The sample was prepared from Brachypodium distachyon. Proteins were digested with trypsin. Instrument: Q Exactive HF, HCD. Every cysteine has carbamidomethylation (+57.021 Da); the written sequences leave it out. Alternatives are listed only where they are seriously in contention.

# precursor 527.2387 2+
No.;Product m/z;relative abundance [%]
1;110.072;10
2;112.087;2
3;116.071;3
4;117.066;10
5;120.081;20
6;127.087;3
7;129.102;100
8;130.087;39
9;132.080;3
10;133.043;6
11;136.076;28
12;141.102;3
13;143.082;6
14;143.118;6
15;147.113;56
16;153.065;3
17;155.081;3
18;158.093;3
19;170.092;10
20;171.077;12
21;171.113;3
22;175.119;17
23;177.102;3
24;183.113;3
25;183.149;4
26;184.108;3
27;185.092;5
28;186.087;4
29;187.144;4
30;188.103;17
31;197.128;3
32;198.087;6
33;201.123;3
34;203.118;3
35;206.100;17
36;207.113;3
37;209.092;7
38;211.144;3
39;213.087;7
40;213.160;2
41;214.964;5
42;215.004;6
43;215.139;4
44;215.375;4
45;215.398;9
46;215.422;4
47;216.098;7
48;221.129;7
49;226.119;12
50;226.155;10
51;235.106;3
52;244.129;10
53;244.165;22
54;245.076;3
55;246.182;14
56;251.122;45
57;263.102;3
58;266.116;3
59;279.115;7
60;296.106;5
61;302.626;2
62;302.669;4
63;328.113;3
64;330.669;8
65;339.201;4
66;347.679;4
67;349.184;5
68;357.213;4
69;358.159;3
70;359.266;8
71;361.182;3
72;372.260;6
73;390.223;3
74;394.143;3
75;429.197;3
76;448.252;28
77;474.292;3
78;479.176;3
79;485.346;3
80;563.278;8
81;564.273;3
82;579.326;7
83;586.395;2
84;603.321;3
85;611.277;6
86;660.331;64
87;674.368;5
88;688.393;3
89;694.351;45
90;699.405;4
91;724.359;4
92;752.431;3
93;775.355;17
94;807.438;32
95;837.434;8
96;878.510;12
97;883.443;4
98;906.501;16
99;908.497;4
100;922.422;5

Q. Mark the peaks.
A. y1 at 175.12 | y3 at 349.18 | y4 at 448.25 | y5 at 563.28 | y6 at 660.33 | y6++ at 330.67 | y7 at 775.36 | y8 at 922.42 | b2 at 279.12 | b3 at 394.14 | y1-NH3 at 158.09 | a2 at 251.12 | internal DPD at 328.11 | imm(R-NH3) at 112.09 | imm(F) at 120.08

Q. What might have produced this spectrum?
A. {"MFDPDVSSR": "99%"}